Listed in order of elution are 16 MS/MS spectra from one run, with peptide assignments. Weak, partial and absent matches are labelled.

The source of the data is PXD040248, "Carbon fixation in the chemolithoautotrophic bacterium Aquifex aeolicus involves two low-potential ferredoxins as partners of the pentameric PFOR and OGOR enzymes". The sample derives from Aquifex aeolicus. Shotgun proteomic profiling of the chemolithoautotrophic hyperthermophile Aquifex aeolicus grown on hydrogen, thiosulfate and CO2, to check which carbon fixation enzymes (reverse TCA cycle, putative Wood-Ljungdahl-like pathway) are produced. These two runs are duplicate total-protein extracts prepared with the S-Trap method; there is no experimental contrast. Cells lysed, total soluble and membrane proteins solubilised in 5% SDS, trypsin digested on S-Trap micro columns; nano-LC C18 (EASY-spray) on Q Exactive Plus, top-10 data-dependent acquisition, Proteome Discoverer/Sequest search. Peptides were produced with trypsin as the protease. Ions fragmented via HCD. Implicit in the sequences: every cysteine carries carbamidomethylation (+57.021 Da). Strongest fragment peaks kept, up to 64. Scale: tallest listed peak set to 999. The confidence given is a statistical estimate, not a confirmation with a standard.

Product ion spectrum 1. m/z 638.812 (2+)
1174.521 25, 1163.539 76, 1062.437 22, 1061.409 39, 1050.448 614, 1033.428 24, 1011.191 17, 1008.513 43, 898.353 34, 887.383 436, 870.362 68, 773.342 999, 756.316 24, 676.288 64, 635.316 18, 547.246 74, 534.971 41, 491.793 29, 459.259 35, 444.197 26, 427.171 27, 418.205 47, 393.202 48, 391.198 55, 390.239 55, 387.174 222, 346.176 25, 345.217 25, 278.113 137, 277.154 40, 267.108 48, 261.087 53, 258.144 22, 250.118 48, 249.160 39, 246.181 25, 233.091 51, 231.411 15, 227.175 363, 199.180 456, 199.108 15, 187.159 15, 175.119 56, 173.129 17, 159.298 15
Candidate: ILYNPEENER
Match confidence: 99%
Fragment matches:
  175.119 y1
  418.205 y3
  547.246 y4
  676.288 y5
  773.342 y6
  387.174 y6++
  887.383 y7
  444.197 y7++
  1050.448 y8
  1163.539 y9
  227.175 b2
  390.239 b3
  756.316 y6-NH3
  870.362 y7-NH3
  1033.428 y8-NH3
  199.180 a2
  249.160 internal LY-CO
  250.118 internal YN-CO
  277.154 internal LY
  278.113 internal YN
  391.198 internal LYN

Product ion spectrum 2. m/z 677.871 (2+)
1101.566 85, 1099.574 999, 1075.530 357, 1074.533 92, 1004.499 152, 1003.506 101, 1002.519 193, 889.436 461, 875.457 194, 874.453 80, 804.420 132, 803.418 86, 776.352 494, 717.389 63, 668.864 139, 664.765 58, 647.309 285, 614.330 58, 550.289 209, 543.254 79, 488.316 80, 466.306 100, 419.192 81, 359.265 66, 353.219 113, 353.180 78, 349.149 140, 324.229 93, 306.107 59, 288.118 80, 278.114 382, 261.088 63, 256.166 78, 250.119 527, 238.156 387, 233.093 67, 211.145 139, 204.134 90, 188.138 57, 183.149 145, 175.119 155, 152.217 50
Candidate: [Formyl]-VKPLIEGGTQER
Match confidence: 85%
Fragment matches:
  175.119 y1
  647.309 y6
  776.352 y7
  889.436 y8
  1002.519 y9
  1099.574 y10
  550.289 y10++
  614.330 y11++
  256.166 b2
  353.219 b3
  466.306 b4
  238.156 b2-H2O
  668.864 precursor-H2O++
  183.149 internal PL-CO
  211.145 internal PL
  324.229 internal PLI

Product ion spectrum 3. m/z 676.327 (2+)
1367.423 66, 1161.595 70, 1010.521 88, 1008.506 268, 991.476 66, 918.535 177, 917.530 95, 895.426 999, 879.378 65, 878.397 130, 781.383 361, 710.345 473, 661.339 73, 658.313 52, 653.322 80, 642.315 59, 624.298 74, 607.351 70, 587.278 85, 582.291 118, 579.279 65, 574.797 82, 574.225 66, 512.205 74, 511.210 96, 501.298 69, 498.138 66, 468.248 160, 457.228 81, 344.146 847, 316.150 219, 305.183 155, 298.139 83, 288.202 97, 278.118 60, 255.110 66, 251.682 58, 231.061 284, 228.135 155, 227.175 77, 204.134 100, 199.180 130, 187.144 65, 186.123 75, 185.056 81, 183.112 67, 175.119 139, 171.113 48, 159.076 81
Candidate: DDLINAGANYTGK
Match confidence: 99%
Fragment matches:
  204.134 y2
  305.183 y3
  468.248 y4
  582.291 y5
  653.322 y6
  710.345 y7
  781.383 y8
  895.426 y9
  1008.506 y10
  231.061 b2
  344.146 b3
  457.228 b4
  642.315 b6
  186.123 y2-H2O
  878.397 y9-NH3
  991.476 y10-NH3
  624.298 b6-H2O
  316.150 a3
  159.076 internal TG
  199.180 internal LI-CO
  227.175 internal LI
  228.135 internal IN

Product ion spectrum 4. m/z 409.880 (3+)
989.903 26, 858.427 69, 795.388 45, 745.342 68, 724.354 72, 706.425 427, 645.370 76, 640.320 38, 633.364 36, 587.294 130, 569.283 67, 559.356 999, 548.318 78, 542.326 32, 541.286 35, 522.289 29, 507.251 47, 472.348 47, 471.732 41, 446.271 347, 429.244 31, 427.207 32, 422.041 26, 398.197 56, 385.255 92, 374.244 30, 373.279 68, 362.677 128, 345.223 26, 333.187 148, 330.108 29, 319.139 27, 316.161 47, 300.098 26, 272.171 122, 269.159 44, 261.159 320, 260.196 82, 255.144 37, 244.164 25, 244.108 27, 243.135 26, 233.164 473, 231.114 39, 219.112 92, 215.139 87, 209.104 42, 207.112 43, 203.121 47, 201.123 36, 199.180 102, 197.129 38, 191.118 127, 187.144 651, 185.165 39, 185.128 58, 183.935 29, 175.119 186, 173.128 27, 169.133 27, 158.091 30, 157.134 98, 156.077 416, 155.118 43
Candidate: TLAFAHGFNIH
Match confidence: 99%
Fragment matches:
  156.077 y1
  269.159 y2
  587.294 y5
  724.354 y6
  362.677 y6++
  795.388 y7
  398.197 y7++
  471.732 y8++
  507.251 y9++
  215.139 b2
  197.129 b2-H2O
  187.144 a2
  319.139 internal GFN
  427.207 internal AFAH

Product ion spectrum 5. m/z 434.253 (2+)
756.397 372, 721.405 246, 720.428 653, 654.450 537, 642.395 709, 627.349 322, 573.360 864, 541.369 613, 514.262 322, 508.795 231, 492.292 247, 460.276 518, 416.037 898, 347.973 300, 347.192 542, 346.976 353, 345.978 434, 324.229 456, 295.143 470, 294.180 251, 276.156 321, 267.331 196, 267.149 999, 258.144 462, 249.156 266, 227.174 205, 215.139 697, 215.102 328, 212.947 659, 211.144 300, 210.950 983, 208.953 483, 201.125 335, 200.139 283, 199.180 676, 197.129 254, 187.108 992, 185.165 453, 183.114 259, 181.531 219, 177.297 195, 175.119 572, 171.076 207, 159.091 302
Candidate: FFILAEK
Match confidence: 99%
Fragment matches:
  276.156 y2
  347.192 y3
  460.276 y4
  573.360 y5
  720.428 y6
  295.143 b2
  258.144 y2-H2O
  267.149 a2

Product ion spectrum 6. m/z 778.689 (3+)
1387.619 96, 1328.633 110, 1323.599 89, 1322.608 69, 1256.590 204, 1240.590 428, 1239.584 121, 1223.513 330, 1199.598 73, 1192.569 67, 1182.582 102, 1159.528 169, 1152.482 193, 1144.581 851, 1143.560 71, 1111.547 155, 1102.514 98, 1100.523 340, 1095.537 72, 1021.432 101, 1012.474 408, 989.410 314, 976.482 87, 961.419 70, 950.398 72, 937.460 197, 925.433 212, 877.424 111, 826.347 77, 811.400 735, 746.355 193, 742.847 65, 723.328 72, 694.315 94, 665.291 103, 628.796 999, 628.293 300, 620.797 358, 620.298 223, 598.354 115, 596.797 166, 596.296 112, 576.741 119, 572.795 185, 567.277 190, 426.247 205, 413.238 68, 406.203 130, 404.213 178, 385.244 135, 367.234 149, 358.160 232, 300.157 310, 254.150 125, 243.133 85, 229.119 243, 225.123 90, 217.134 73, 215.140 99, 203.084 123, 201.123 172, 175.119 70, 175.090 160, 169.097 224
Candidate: MATAADHAGYYAVSNPFYGAEK
Match confidence: 90%
Fragment matches:
  404.213 y4
  567.277 y5
  811.400 y7
  406.203 y7++
  925.433 y8
  1012.474 y9
  1111.547 y10
  1182.582 y11
  203.084 b2
  826.347 b9
  989.410 b10
  1152.482 b11
  576.741 b11++
  1223.513 b12
  1328.633 y12-NH3
  746.355 y13-NH3++
  1021.432 b20-NH3++
  175.090 a2
  961.419 a10
  665.291 internal PFYGAE

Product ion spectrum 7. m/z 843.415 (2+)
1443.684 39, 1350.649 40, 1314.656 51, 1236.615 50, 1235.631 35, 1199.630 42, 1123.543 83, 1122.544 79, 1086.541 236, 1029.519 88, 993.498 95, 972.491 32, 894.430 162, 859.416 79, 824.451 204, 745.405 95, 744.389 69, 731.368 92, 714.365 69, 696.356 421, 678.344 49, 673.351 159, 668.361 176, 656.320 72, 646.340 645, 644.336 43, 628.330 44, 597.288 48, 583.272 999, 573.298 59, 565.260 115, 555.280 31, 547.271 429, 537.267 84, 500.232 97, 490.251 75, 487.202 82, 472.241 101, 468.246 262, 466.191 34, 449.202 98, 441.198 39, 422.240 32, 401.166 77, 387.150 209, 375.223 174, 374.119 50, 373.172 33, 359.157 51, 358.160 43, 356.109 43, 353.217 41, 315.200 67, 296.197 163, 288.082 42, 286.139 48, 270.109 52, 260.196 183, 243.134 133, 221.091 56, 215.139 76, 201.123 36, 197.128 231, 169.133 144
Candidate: YGLDLEVYSAGSNPAK with an M+2 precursor
Match confidence: 90%
Fragment matches:
  315.200 y3
  573.298 y6
  644.336 y7
  731.368 y8
  894.430 y9
  993.498 y10
  1122.544 y11
  1235.631 y12
  1350.649 y13
  221.091 b2
  449.202 b4
  201.123 y2-NH3
  1123.543 y11 13C

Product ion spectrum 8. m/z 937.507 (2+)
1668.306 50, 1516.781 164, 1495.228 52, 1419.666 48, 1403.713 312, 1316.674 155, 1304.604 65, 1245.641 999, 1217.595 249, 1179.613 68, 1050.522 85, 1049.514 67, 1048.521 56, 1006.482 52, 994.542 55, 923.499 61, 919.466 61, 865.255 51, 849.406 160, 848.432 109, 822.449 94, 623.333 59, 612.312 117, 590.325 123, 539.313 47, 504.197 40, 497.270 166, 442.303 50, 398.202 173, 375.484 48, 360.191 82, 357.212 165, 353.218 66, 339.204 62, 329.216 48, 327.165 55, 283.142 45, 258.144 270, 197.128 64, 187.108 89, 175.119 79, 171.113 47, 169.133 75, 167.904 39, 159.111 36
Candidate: KEVIWGPPKNVAYDEK with an M+1 precursor
Match confidence: 40%
Fragment matches:
  1217.595 y11
  1403.713 y12
  1516.781 y13
  258.144 b2
  357.212 b3
  339.204 b3-H2O
  329.216 a3

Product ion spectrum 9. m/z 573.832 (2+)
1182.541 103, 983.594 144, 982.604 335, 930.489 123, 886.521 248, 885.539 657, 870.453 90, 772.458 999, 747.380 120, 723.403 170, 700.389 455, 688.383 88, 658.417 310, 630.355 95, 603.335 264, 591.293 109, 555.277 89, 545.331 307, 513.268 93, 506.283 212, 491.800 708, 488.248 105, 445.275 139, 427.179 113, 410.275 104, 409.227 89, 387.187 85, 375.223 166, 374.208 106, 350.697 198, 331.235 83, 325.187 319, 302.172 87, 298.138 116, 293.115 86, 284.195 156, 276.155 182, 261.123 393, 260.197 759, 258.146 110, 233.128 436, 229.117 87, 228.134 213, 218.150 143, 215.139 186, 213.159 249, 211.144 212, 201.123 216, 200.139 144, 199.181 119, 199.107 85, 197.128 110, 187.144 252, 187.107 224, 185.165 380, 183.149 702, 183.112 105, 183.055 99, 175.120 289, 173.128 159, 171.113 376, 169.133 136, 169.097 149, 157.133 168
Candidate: YPINLGLDLK with an M+1 precursor
Match confidence: 99%
Fragment matches:
  260.197 y2
  375.223 y3
  545.331 y5
  658.417 y6
  772.458 y7
  885.539 y8
  982.604 y9
  491.800 y9++
  261.123 b2
  374.208 b3
  488.248 b4
  233.128 a2
  284.195 internal LGL
  325.187 internal PIN

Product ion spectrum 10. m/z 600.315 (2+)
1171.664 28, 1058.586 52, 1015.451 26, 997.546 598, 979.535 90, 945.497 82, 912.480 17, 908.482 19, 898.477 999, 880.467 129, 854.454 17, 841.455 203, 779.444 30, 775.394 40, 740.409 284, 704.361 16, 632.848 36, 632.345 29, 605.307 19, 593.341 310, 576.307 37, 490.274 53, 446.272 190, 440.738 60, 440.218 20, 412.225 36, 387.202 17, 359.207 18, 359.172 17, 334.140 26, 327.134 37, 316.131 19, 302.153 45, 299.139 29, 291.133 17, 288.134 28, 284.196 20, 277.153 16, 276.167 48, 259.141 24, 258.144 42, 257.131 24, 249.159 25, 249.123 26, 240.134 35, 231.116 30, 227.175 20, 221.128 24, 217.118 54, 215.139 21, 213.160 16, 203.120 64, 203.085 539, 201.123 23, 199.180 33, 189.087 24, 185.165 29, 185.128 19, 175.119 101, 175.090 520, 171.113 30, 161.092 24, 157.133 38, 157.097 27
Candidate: AMVGTFFGITR
Match confidence: 99%
Fragment matches:
  175.119 y1
  276.167 y2
  446.272 y4
  593.341 y5
  740.409 y6
  841.455 y7
  898.477 y8
  997.546 y9
  203.085 b2
  302.153 b3
  359.172 b4
  259.141 y2-NH3
  412.225 y7-H2O++
  880.467 y8-H2O
  440.738 y8-H2O++
  979.535 y9-H2O
  490.274 y9-H2O++
  175.090 a2
  157.097 internal VG
  171.113 internal GI
  203.120 internal MV-CO
  215.139 internal IT
  221.128 internal TF-CO
  231.116 internal MV
  240.134 internal VGT-H2O
  249.123 internal TF
  258.144 internal VGT

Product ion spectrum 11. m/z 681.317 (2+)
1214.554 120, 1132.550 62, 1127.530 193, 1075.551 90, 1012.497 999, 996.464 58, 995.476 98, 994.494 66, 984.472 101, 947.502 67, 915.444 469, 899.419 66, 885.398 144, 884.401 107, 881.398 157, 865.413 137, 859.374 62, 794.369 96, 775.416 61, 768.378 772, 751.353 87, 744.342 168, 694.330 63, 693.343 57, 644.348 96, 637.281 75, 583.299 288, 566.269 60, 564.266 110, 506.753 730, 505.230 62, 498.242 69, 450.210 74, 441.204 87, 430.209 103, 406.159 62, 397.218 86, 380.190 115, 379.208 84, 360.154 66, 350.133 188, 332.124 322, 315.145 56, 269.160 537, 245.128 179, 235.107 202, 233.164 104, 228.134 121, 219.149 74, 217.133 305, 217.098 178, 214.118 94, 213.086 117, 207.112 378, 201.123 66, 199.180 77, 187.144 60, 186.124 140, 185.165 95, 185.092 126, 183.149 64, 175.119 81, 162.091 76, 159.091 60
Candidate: FSDPFGQWQHL
Match confidence: 99%
Fragment matches:
  269.160 y2
  397.218 y3
  583.299 y4
  768.378 y6
  915.444 y7
  1012.497 y8
  506.753 y8++
  1127.530 y9
  564.266 y9++
  1214.554 y10
  235.107 b2
  350.133 b3
  379.208 y3-H2O
  380.190 y3-NH3
  566.269 y4-NH3
  694.330 y5-NH3
  751.353 y6-NH3
  995.476 y8-NH3
  498.242 y8-NH3++
  217.098 b2-H2O
  332.124 b3-H2O
  207.112 a2
  185.092 internal DP-CO
  213.086 internal DP
  217.133 internal PF-CO
  245.128 internal PF
  315.145 internal QW
  360.154 internal DPF
  430.209 internal PFGQ
  744.342 internal PFGQWQ
  159.091 imm W

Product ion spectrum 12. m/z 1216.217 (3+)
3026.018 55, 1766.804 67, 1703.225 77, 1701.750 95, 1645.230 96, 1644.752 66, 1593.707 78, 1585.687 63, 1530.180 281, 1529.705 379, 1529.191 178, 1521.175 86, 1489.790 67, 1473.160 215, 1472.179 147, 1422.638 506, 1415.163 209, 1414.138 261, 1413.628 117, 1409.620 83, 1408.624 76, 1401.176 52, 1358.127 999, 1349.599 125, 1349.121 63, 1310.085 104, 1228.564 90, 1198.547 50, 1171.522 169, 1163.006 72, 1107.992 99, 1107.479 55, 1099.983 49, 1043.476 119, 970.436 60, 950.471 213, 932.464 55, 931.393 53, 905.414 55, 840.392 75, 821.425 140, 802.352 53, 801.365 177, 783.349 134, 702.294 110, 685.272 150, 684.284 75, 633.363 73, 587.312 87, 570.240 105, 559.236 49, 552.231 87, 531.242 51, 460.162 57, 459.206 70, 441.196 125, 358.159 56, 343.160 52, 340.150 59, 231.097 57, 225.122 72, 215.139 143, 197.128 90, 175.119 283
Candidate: ELDTENVEPYIQEFEETPMREDEPHPSLDR with an M+2 precursor
Match confidence: 90%
Fragment matches:
  175.119 y1
  587.312 y5
  821.425 y7
  950.471 y8
  840.392 y14++
  1107.479 y18++
  1171.522 y19++
  1358.127 y22++
  1422.638 y23++
  1472.179 y24++
  1529.191 y25++
  1593.707 y26++
  1701.750 y28++
  358.159 b3
  459.206 b4
  702.294 b6
  801.365 b7
  932.464 y8-H2O
  1163.006 y19-NH3++
  1349.121 y22-H2O++
  1349.599 y22-NH3++
  1414.138 y23-NH3++
  225.122 b2-H2O
  340.150 b3-H2O
  441.196 b4-H2O
  570.240 b5-H2O
  684.284 b6-H2O
  685.272 b6-NH3
  783.349 b7-H2O
  1413.628 b12-H2O
  215.139 a2
  231.097 internal TE
  343.160 internal ENV
  1529.705 y25++ 13C

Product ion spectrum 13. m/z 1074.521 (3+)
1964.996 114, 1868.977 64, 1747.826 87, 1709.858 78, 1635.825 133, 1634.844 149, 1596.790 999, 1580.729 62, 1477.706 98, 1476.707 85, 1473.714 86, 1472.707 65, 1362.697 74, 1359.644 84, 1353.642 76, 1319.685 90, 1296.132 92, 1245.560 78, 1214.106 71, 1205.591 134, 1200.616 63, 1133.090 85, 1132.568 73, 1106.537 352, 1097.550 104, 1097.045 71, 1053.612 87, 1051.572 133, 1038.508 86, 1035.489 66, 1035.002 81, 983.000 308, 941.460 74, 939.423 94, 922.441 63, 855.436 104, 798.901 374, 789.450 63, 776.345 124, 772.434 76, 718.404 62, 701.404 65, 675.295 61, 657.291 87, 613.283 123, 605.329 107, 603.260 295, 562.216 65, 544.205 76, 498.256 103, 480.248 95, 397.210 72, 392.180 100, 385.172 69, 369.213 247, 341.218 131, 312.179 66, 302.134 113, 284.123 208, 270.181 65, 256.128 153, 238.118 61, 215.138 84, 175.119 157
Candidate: EATITDYYAVEPSAIPEGFDYVALGHVHR with an M+1 precursor
Match confidence: 99%
Fragment matches:
  175.119 y1
  312.179 y2
  605.329 y5
  718.404 y6
  789.450 y7
  1051.572 y9
  1596.790 y14
  798.901 y14++
  1709.858 y15
  855.436 y15++
  1964.996 y18
  983.000 y18++
  1097.045 y20++
  1132.568 y21++
  1214.106 y22++
  302.134 b3
  1353.642 b12
  772.434 y7-NH3
  1038.508 y19-H2O++
  1205.591 y22-NH3++
  284.123 b3-H2O
  397.210 b4-H2O
  498.256 b5-H2O
  613.283 b6-H2O
  776.345 b7-H2O
  939.423 b8-H2O
  215.138 internal TI
  238.118 internal PSA-H2O
  256.128 internal PSA
  341.218 internal VALG
  369.213 internal PSAI
  385.172 internal EPSA
  1097.550 y20++ 13C

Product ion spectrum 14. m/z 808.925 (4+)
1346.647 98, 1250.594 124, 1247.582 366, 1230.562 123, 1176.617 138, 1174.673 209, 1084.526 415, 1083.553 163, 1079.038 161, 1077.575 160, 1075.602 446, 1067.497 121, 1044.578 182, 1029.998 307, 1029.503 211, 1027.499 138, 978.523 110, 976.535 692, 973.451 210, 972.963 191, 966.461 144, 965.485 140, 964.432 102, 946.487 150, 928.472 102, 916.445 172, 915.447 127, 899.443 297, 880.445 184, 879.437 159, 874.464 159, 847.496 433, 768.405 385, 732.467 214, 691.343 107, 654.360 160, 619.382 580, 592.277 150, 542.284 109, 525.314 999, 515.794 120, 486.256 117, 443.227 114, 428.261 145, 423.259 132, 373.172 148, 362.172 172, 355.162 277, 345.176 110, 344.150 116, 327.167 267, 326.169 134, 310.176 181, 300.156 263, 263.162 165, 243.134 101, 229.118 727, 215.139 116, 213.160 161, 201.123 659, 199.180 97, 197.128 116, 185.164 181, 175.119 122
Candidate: VEAYEEDQNKN[Deamidated]GKPEVILVVEDLPVIYK with an M+1 precursor
Match confidence: 70%
Other possibilities: VEAYEEDQN[Deamidated]KNGKPEVILVVEDLPVIYK with an M+1 precursor (confidence 15%)
Fragment matches under the best match:
  310.176 y2
  423.259 y3
  619.382 y5
  732.467 y6
  847.496 y7
  976.535 y8
  1075.602 y9
  1174.673 y10
  229.118 b2
  300.156 b3
  972.963 b17++
  1029.503 b18++
  1079.038 b19++
  201.123 a2
  326.169 internal PEV
  1029.998 b18++ 13C

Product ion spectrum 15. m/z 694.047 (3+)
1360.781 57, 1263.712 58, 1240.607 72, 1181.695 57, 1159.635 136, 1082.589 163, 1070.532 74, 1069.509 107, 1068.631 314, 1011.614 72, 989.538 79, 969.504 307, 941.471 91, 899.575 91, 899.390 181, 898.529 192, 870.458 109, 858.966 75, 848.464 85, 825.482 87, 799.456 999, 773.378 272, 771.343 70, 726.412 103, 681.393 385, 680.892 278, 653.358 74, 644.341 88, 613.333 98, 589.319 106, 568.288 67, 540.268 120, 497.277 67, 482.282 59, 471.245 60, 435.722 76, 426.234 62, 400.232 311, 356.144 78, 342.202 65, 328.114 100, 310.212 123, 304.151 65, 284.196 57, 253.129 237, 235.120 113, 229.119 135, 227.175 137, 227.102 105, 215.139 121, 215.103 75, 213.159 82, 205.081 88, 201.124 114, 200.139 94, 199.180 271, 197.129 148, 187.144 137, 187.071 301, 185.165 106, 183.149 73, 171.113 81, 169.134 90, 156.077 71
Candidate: LIDEN[Deamidated]GQQIGIVPIEEALK
Match confidence: 85%
Other possibilities: LIDENGQ[Deamidated]QIGIVPIEEALK (confidence 5%)
These differ only in where the modification sits.
Fragment matches under the best match:
  589.319 y5
  799.456 y7
  400.232 y7++
  898.529 y8
  1011.614 y9
  1068.631 y10
  227.175 b2
  342.202 b3
  471.245 b4
  1069.509 b10
  199.180 a2
  284.196 internal IGI
  310.212 internal IVP
  540.268 internal PIEEA

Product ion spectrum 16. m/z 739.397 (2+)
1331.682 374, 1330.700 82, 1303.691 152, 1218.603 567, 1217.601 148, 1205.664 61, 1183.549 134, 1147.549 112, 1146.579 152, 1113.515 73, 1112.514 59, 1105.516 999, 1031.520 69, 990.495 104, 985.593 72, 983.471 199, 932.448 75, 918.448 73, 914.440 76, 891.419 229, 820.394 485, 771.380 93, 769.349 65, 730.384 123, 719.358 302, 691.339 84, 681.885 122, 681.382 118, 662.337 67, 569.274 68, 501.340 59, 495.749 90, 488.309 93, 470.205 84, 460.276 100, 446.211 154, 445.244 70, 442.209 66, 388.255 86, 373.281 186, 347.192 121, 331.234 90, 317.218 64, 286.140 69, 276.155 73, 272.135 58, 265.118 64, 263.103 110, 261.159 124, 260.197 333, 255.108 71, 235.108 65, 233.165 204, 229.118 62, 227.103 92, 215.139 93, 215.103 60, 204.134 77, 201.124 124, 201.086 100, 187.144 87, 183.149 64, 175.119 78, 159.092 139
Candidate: none found